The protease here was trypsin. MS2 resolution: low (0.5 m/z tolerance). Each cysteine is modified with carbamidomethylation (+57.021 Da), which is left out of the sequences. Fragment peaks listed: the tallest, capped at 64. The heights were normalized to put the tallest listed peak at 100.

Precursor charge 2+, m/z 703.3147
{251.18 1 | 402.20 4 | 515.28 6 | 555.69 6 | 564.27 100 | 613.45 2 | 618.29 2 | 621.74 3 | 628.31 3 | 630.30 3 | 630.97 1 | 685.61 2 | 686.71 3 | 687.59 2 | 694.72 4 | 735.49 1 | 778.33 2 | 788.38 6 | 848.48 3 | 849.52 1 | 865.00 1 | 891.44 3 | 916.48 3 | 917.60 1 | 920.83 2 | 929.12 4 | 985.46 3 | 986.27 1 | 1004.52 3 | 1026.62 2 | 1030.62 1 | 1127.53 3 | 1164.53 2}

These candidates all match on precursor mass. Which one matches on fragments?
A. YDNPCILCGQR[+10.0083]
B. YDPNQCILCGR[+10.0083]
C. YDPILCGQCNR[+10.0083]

Option B: YDPNQCILCGR[+10.0083]. b and y ions matched: 4 for A, 14 for B and 7 for C.

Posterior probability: 99%
Marked peaks: a2 251.18; y3 402.20; y4 515.28; y9^2 564.27; b5 618.29; y10^2 621.74; y5 628.31; b6 778.33; y6 788.38; b7 891.44; y7 916.48; y7 iso1 917.60; b8 1004.52; y9 1127.53; b9 1164.53